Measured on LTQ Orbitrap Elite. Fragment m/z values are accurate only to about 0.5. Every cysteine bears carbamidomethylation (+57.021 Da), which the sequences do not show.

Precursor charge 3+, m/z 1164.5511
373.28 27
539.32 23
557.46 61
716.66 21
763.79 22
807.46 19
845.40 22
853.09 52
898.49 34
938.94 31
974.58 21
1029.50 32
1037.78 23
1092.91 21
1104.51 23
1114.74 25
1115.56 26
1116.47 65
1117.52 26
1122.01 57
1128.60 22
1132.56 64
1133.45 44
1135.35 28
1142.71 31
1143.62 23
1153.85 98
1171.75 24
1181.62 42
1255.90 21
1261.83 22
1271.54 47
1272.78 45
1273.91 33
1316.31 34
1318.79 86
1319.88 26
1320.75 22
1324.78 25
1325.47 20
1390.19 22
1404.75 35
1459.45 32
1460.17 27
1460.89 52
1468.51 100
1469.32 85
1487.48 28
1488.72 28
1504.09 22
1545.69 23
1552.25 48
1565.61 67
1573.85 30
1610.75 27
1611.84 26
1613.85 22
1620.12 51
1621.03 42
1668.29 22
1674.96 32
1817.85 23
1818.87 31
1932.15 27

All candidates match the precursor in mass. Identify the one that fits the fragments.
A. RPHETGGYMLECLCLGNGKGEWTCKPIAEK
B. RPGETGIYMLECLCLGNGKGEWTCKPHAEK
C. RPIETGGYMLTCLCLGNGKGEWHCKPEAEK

It's A: RPHETGGYMLECLCLGNGKGEWTCKPIAEK.

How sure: very strong
Fragment ions: 373.28 -> b3-H2O, 539.32 -> y5-H2O, 557.46 -> y5, 716.66 -> b12²⁺, 845.40 -> y7, 853.09 -> b14²⁺, 898.49 -> b8, 938.94 -> y24³⁺, 974.58 -> y17²⁺, 1029.50 -> b9, 1114.74 -> y9-H2O or a10, 1115.56 -> y9-NH3, 1116.47 -> b20²⁺, 1132.56 -> y9, 1133.45 -> y9 M+1, 1142.71 -> b10, 1143.62 -> b10 M+1, 1171.75 -> b21-H2O²⁺, 1261.83 -> y10, 1271.54 -> b11, 1318.79 -> y11, 1319.88 -> y11 M+1, 1459.45 -> b25-H2O²⁺, 1468.51 -> b25²⁺, 1620.12 -> y28²⁺, 1668.29 -> y29²⁺, 1674.96 -> y15, 1817.85 -> b15, 1818.87 -> b15 M+1